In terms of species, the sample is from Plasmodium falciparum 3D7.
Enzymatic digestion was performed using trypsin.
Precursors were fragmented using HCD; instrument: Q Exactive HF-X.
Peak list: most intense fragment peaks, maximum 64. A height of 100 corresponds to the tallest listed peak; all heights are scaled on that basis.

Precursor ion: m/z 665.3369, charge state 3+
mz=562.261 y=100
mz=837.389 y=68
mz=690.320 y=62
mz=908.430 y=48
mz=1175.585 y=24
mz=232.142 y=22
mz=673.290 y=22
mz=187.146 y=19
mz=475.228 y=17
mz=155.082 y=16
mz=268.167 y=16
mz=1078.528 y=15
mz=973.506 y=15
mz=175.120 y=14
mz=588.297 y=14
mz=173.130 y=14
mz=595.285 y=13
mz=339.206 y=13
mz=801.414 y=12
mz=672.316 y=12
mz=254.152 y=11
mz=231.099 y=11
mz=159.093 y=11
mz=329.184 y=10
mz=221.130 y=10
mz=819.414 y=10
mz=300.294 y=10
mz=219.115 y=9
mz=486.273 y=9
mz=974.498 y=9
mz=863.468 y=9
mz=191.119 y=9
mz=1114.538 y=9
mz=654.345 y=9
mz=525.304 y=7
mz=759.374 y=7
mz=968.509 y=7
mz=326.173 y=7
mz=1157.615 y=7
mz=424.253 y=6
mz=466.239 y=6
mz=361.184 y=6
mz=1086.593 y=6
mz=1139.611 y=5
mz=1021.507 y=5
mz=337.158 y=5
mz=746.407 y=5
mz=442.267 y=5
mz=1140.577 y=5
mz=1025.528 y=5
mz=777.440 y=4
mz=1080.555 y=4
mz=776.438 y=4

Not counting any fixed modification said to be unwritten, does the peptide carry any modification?
Nope.

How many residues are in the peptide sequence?
The peptide is 19 residues long.

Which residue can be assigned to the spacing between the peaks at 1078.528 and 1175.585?
The match is proline (P): gap 97.057, residue mass 97.053.

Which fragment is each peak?
175.120 y1, 232.142 y2, 361.184 y3, 475.228 y4, 562.261 y5, 690.320 y6, 837.389 y7, 908.430 y8, 1021.507 y9, 1078.528 y10, 1175.585 y11, 588.297 y11^2+, 329.184 b4, 442.267 b5, 973.506 b10, 1086.593 b11, 1157.615 b12, 672.316 y6-H2O, 673.290 y6-NH3, 254.152 b3-H2O, 424.253 b5-H2O, 525.304 b6-H2O, 654.345 b7-H2O, 801.414 b8-H2O, 1139.611 b12-H2O, 155.082 internal PG, 191.119 internal AF-CO, 219.115 internal AF, 231.099 internal TE, 268.167 internal PGL, 339.206 internal PGLA, 486.273 internal PGLAF

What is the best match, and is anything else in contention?
* ASLGLTEFPGLAFQSNEGR [99%]

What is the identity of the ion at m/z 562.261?
You are looking at y5 at m/z 562.261, which corresponds to the last 5 residues (SNEGR), charge 1+.

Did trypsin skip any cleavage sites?
Missed cleavages: none.

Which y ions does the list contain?
y1, y2, y3, y4, y5, y6, y7, y8, y9, y10 and y11.

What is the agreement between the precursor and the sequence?
Theoretical m/z 665.3374; mass error -0.8 ppm.